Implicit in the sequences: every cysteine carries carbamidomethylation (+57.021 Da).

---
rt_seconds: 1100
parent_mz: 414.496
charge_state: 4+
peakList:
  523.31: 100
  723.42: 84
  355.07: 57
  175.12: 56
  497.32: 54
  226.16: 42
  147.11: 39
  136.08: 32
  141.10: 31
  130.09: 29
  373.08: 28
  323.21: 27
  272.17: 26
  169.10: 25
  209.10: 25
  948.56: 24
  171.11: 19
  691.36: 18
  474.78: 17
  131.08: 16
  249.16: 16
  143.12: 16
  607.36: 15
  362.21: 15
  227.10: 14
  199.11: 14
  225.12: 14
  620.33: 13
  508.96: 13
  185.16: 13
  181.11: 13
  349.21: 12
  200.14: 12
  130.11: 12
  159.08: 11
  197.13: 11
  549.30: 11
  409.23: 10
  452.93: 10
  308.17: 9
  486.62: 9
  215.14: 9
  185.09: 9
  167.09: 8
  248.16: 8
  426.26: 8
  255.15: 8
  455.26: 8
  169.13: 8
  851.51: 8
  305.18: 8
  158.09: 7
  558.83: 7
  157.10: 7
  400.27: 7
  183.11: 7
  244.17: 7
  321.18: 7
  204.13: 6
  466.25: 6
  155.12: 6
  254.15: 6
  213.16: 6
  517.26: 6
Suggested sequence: [+42.0106]-LSAKPAPPKPEPKPR, very high, 99%
Modified residues: acetylation on the N-terminus | Formula: C76H127N21O20 | Share of listed intensity explained: 59% | Bonds covered: 10 of 14 | Source protein: High mobility group nucleosome-binding domain-containing protein 3 (HMGN3, Q15651) | Residues the ladder does not order: L1-K4, P10-E11
Matched peaks:
y1	175.12
y2	272.17
y3	400.27
y4	497.32
y4++	249.16
y6	723.42
y6++	362.21
y7	851.51
y7++	426.26
y8	948.56
y8++	474.78
y9++	523.31
y9+++	349.21
y10++	558.83
y11++	607.36
y1-NH3	158.09
y2-NH3	255.15
b2-H2O	225.12
a2	215.14
int SA-CO	131.08
int PA-CO	141.10
int SA	159.08
int PA	169.10
int PE-CO	199.11
int AK	200.14
int KP	226.16
int PE	227.10
int PPK	323.21
int PPKPE	549.30

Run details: Species of origin: Homo sapiens. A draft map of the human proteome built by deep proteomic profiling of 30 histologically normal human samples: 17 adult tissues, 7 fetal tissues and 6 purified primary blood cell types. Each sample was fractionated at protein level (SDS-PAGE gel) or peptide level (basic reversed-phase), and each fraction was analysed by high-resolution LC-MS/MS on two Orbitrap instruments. Sample details: clinical group: histologically normal; time: fetal; material: heart; extract: SDS-PAGE gel protein fractionation; method: gel fractionation, LTQ Orbitrap Velos; fraction: 23. The peptides result from digestion with trypsin. Fragmentation | HCD.